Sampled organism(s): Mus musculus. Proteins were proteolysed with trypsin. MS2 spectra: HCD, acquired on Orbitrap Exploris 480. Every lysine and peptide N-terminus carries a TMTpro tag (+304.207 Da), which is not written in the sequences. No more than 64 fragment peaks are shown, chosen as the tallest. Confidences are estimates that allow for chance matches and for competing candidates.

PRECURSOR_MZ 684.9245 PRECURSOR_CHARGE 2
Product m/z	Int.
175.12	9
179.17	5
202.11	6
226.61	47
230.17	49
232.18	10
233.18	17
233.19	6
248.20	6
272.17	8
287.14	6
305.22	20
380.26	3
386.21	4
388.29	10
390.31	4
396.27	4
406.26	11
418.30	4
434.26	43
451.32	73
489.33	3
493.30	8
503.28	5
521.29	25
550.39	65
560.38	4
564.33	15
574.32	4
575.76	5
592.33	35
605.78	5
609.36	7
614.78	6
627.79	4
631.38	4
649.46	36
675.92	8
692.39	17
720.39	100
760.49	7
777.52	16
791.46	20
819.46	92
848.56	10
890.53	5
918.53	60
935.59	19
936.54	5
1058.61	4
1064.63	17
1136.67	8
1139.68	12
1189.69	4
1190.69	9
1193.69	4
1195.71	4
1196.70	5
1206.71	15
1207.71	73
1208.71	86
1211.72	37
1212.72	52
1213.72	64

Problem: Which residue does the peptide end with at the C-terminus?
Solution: Lysine, symbol K.

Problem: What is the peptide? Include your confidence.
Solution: ESAQVVK
Chance of being right: 99%
Alternative assignments: nothing close

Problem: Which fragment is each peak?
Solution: 287.14: int. SAQ, 305.22: tag ion, 386.21: int. SAQV, 406.26: a1, 434.26: b1, 451.32: y1, 493.30: a2, 503.28: b2-H2O, 521.29: b2, 550.39: y2, 564.33: a3, 574.32: b3-H2O, 592.33: b3, 649.46: y3, 675.92: prec-H2O^2, 692.39: a4, 720.39: b4, 760.49: y4-NH3, 777.52: y4, 791.46: a5, 819.46: b5, 848.56: y5, 890.53: a6, 918.53: b6, 935.59: y6